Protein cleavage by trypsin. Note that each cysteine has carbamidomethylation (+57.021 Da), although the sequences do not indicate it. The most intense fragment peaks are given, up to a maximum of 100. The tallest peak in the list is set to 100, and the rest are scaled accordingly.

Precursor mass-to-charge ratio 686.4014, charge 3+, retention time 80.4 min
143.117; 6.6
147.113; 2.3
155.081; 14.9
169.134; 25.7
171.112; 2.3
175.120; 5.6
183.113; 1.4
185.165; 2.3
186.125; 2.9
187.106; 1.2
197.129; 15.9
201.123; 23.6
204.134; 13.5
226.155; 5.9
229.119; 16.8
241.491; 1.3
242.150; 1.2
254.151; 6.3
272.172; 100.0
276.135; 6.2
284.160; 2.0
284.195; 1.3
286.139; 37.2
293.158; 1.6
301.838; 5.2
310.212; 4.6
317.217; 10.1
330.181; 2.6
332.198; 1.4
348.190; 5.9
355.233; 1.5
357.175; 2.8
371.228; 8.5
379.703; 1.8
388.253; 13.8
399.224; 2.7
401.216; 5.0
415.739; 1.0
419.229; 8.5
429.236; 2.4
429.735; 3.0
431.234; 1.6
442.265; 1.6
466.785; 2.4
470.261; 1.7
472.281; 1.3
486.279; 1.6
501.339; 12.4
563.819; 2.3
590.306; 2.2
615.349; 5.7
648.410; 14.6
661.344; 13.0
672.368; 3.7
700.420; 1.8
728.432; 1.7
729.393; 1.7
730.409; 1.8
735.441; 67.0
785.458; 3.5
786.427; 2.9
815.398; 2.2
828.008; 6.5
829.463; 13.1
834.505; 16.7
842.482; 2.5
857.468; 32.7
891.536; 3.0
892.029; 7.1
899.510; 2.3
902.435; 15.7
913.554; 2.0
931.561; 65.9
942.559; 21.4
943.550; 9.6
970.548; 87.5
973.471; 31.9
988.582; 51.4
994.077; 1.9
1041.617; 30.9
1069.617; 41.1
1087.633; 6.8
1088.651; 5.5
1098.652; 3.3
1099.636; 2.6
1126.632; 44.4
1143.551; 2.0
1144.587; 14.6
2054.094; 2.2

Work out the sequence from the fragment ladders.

Precursor m/z 686.4014, charge 3+, neutral mass 2056.182 Da.

y ions: C-terminus first, starting mass water plus a proton (19.018):
y1 147.113: +128.095 = K
y2 204.134: +57.021 = G
y3 317.217: +113.083 = L/I
y4 388.253: +71.036 = A
y5 501.339: +113.086 = L/I
y6 648.410: +147.071 = F
y7 735.441: +87.031 = S
y8 834.505: +99.064 = V
y9 931.561: +97.056 = P
y10 988.582: +57.021 = G
y11 1087.633: +99.051 = V
Intact peptide (MH+) less the final y ion: 969.56 = a gap (residues unknown)

b series (read from the N-terminus; start 1.007, a proton):
b ion 276.135: +275.128 = a gap that could be F + Q, or K + M(+15.99)
b ion 661.344: +385.209 = a gap (residues unknown)
b ion 857.468: +196.124 = a gap that could be P + V
b ion 970.548: +113.080 = L/I
b ion 1069.617: +99.069 = V
b ion 1126.632: +57.015 = G

Reading, N- to C-terminus: (275.128 Da)(385.209 Da)(196.124 Da)LVGPVSFLALGK (unresolved stretches are given as masses). Each L may be isoleucine.

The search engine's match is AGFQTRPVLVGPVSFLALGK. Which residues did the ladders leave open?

275.128 = AGF (calculated 275.127)
385.209 = QTR (calculated 385.207)
196.124 = PV (calculated 196.121)
Calculated mass 2056.183 Da; observed 2056.182 Da.

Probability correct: 99%
Annotation: 143.117 = LG-CO internal, 147.113 = y1, 155.081 = GP internal, 169.134 = PV-CO internal, 171.112 = LG internal, 186.125 = y2-H2O, 187.106 = y2-NH3, 197.129 = PV internal, 204.134 = y2, 242.150 = ALG internal, 254.151 = VGP internal, 276.135 = b3, 284.160 = PVS internal, 310.212 = PVL internal, 317.217 = y3, 330.181 = SFL-H2O internal, 332.198 = FLA internal, 348.190 = SFL internal, 355.233 = LALG internal, 371.228 = y4-NH3, 379.703 = b7++, 388.253 = y4, 419.229 = SFLA internal, 429.236 = b8++, 486.279 = y10-NH3++, 501.339 = y5, 563.819 = b11++, 615.349 = PVSFLA internal, 648.410 = y6, 661.344 = b6, 735.441 = y7, 829.463 = a8, 834.505 = y8, 857.468 = b8, 891.536 = y17++, 913.554 = y9-H2O, 931.561 = y9, 970.548 = b9, 988.582 = y10, 1041.617 = a10, 1069.617 = b10, 1087.633 = y11, 1126.632 = b11